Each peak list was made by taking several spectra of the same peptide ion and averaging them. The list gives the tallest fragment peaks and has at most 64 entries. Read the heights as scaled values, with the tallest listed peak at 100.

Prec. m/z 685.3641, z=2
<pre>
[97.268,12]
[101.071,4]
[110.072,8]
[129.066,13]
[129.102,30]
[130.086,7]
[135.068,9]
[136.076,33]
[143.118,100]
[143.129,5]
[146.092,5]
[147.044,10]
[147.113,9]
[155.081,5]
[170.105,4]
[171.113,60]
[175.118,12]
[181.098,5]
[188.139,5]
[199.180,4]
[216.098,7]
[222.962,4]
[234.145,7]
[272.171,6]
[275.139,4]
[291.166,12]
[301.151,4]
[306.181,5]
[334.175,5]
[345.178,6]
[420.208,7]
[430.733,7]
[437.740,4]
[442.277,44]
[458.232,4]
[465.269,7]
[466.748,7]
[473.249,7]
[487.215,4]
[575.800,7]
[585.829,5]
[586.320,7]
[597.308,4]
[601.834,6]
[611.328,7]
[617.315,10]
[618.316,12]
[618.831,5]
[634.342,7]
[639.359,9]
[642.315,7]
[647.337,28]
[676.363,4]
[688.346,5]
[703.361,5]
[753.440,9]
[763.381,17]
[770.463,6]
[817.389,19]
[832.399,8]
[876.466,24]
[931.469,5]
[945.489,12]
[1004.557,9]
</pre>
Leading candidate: GIY(diox)KLETIEGSK
Reliability: moderate, 80%
Not ruled out: GIY(diox)KLETLEGSK [very weak, 15%]
Peak assignments for the leading candidate: 147.113 [y1], 234.145 [y2], 291.166 [y3], 420.208 [y4], 634.342 [y6], 763.381 [y7], 876.466 [y8], 1004.557 [y9], 171.113 [b2], 129.102 [y1-H2O], 130.086 [y1-NH3], 617.315 [y6-NH3], 143.118 [a2], 676.363 [precursor-H2O²⁺], 136.076 [immonium Y]

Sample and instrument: The origin of the sample is Escherichia coli. How were the ions fragmented? By HCD.